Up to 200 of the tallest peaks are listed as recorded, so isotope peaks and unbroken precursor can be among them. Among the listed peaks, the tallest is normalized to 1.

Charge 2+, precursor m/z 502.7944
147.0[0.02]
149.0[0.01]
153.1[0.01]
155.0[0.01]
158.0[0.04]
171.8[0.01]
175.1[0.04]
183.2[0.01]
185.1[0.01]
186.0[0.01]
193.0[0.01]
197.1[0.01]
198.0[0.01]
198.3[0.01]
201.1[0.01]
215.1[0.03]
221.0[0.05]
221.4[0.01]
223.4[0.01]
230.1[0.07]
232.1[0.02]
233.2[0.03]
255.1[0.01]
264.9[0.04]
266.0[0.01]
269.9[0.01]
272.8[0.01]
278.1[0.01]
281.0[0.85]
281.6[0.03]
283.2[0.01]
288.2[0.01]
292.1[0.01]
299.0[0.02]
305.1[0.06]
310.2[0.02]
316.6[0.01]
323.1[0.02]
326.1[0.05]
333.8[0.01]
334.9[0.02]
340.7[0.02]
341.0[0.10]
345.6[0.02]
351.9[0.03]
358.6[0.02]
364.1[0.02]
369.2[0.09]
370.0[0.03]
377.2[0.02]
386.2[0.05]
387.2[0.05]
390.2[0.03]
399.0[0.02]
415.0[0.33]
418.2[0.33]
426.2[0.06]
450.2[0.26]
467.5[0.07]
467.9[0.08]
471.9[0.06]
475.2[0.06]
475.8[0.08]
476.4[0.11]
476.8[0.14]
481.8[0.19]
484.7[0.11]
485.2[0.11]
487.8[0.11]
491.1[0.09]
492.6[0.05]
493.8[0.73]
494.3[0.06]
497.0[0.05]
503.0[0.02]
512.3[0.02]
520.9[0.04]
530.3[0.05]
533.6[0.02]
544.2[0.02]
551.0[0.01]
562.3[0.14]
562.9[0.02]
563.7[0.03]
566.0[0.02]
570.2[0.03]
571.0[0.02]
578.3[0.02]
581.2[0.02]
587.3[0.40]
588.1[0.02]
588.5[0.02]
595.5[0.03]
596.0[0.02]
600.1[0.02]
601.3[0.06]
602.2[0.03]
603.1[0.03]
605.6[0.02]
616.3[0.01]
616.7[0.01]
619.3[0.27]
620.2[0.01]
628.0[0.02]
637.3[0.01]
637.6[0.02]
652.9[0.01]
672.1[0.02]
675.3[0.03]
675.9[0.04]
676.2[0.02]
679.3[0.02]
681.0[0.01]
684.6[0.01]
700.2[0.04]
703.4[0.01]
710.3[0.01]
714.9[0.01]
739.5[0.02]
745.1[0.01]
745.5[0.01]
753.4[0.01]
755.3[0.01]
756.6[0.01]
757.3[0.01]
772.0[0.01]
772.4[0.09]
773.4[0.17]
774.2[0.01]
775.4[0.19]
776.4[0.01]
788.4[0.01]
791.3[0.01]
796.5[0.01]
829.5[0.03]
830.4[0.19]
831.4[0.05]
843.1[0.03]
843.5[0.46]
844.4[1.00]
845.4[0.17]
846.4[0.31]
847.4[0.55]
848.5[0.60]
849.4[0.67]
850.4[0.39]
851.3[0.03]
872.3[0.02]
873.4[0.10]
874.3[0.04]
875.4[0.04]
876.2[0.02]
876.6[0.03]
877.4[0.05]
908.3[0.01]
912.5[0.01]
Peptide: (+304.21)-LGSGPGGR
Probability: 0.99
PTMs: a TMTpro tag on the N-terminus | Calculated monoisotopic mass: 1003.5735 Da | Error: +0.7 ppm | Share of listed intensity explained: 24% | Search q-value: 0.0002 | Protein: Siderophore biosynthesis non-ribosomal peptide synthetase modules, Bacillibactin synthetase component F (KY5_0303c, A0A291Q0R2) | Location: 654-661 | Observed mass: 1003.574 Da
Matched peaks: 175.1 (y1 +R), 232.1 (y2 +G), 386.2 (y4 +PG), 530.3 (y6 +SG), 587.3 (y7 +G), 418.2 (b1 +(+304.21)-L), 475.2 (b2 +G), 562.3 (b3 +S), 619.3 (b4 +G), 773.4 (b6 +PG), 830.4 (b7 +G), 158.0 (y1-NH3), 215.1 (y2-NH3), 369.2 (y4-NH3), 426.2 (y5-NH3), 512.3 (y6-H2O), 570.2 (y7-NH3), 601.3 (b4-H2O), 390.2 (a1), 493.8 (prec-H2O++), 370.0 (y4-NH3 M+1), 588.1 (y7 M+1), 602.2 (b4-H2O M+1), 620.2 (b4 M+1), 831.4 (b7 M+1)

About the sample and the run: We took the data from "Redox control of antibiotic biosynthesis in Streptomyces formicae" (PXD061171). The sample comes from Streptomyces formicae. Sample conditions: material: whole-cell biomass; medium: SFM agar; time: 5 days growth. Protease: trypsin. Spectra were acquired by CID fragmentation; the instrument was Orbitrap Eclipse. The fragment scans are low resolution (about ±0.5 m/z).